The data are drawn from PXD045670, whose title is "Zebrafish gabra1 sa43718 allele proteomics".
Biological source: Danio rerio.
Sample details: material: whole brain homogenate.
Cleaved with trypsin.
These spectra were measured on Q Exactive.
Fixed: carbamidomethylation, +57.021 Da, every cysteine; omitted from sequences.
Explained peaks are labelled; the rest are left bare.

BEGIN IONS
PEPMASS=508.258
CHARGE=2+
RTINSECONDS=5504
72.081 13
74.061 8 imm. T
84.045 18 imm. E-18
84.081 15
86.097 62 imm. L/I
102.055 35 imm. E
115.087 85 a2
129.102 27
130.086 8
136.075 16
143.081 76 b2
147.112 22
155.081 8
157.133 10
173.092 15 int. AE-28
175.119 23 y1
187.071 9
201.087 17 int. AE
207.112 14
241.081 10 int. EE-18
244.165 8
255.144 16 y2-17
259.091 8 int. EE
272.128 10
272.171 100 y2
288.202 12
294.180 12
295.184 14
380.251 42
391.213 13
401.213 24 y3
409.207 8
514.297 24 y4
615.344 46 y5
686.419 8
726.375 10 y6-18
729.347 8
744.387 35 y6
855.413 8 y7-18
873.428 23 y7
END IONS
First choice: AAEETLEPR
Chance of being right: 0.99
Alternatives: none found
Theoretical neutral mass: 1014.4982 Da
Explained intensity: 70%
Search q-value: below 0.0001
Precursor neutral mass: 1014.501 Da
Order taken from the database: none